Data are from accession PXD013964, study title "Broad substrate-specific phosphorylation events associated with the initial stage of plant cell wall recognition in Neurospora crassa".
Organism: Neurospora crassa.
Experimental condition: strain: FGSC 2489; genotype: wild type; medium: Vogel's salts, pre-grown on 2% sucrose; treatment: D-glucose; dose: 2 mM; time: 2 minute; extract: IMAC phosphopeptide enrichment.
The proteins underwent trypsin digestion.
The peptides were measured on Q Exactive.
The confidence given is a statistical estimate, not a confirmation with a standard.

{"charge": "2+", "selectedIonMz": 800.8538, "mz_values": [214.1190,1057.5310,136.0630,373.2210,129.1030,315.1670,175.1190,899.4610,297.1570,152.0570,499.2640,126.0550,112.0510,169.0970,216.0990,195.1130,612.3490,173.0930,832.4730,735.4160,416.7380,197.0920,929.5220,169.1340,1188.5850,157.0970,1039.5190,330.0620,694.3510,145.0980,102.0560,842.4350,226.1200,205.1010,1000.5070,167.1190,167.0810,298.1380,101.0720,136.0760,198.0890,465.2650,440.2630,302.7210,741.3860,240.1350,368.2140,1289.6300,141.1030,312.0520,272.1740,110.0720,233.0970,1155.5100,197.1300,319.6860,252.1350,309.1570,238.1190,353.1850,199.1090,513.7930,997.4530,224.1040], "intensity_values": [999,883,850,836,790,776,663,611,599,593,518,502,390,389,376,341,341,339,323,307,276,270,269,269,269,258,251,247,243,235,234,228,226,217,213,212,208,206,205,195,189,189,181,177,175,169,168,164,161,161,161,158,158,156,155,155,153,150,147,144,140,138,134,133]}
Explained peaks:
  175.1190 y1
  373.2210 y3
  1155.5100 y11
  214.1190 b2
  315.1670 b3
  499.2640 y5-H3PO4
  612.3490 y6-H3PO4
  741.3860 y7-H3PO4
  842.4350 y8-H3PO4
  899.4610 y9-H3PO4
  1000.5070 y10-H3PO4
  1057.5310 y11-H3PO4
  1289.6300 y13-H3PO4
  197.0920 b2-NH3
  297.1570 b3-H2O
  298.1380 b3-NH3
  198.0890 NT-H2O internal
  199.1090 PT internal
  205.1010 TM-CO internal
  216.0990 NT internal
  233.0970 TM internal
  102.0560 imm. E
Plausible peptides:
1) VNTMGTGTELGS[Phospho]PTR, confident
Chemical formula: C61H106N19O27PS | Theoretical neutral mass: 1599.6964 Da | Precursor mass error: -2.1 ppm | Explained intensity: 45% | From protein: WD repeat protein (NCU09162, U9W2M0) | Location: 989-1003 | Species: Neurospora crassa | Neutral mass: 1599.693 Da